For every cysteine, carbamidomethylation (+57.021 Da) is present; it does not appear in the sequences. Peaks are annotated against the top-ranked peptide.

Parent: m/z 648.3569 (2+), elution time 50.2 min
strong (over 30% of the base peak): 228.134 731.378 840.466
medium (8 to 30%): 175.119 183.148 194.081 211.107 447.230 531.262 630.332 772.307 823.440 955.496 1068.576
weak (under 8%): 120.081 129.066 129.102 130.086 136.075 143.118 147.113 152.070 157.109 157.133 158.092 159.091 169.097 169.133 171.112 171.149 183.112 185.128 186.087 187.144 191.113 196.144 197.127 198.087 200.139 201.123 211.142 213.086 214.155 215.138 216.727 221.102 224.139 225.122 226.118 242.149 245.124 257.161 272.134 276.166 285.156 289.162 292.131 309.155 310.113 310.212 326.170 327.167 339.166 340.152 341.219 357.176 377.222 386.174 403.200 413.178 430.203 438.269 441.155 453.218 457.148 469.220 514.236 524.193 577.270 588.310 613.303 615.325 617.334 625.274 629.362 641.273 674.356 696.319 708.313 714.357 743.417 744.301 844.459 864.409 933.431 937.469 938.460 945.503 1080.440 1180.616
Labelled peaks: y1 +R (175.119), y2 +N (289.162), y3 +N (403.200), y4 +Q (531.262), y5 +V (630.332), y6 +I (743.417), y7 +P (840.466), y8 +D (955.496), y9 +L (1068.576), b2 +VQ (228.134), b3 +L (341.219), y1-H2O (157.109), y1-NH3 (158.092), y2-NH3 (272.134), y3-NH3 (386.174), y4-NH3 (514.236), y5-NH3 (613.303), y7-NH3 (823.440), y8-NH3 (938.460), b2-NH3 (211.107), a2 (200.139), int. PI-CO (183.148), int. PI (211.142), int. DP (213.086), int. QL-CO (214.155), int. QL (242.149), int. PIV (310.212), int. LDP (326.170), int. QLD (357.176), int. PIVQ (438.269)
Likeliest peptide: VQLDPIVQNNR
Probability: 99%
Modified residues: none; Monoisotopic mass: 1294.6993 Da; Explained intensity: 56%; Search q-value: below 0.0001; Protein: Lipoprotein (PMI3692, B4EXP2); Position in protein: 269-279; Organism: Proteus mirabilis
Another precursor seems to contribute: ALM(+15.99)HGDMPQTIGGGIGQSR/3 at m/z 647.98, with b2 (185.128), y4 (447.230), b4 (469.220), y6 (617.334), b6 (641.273), y7 (674.356), y8 (731.378), b7 (772.307), y9 (844.459), y10 (945.503)

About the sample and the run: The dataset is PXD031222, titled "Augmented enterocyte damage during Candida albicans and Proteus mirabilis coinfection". The study's record names Candida albicans and Proteus mirabilis HI4320. Conditions of this sample: strain: HI4320; medium: KBM cell culture medium; treatment: none (unconditioned medium); time: 5 h. Protein digestion was performed with trypsin. The instrument used was Q Exactive HF.